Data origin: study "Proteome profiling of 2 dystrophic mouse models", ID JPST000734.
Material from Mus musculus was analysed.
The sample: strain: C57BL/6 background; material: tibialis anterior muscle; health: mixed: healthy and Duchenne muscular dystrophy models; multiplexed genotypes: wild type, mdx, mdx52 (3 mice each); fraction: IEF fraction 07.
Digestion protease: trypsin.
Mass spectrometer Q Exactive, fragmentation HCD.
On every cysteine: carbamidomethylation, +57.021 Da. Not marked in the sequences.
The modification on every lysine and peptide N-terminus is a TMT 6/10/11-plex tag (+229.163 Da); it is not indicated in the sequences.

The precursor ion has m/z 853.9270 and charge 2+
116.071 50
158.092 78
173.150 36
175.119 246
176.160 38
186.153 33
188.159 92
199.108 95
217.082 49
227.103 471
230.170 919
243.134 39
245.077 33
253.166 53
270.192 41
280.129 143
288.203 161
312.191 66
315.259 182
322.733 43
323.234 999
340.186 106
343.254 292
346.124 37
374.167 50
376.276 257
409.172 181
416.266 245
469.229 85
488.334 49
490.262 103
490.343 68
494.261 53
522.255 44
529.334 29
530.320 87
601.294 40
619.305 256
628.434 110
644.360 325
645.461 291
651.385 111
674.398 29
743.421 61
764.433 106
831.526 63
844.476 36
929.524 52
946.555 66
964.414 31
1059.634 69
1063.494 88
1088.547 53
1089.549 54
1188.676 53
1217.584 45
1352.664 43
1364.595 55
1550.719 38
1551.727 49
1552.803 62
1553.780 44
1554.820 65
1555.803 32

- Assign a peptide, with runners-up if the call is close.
  LWDVTEDEVSER
Confidence in the match: firm

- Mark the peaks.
  158.092,y1-NH3
175.119,y1
230.170,whole tag
315.259,a1
343.254,b1
346.124,TED internal
374.167,y3-NH3
490.262,y4
529.334,b2
601.294,y5-H2O
619.305,y5
644.360,b3
844.476,b5
964.414,y8
1063.494,y9
1088.547,b7
1089.549,b7 isotope
1217.584,b8
1364.595,y11

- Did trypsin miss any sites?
  Zero.

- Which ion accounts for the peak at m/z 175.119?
  The ion y1 gives the peak at m/z 175.119; it corresponds to the last residue (R), charge 1+.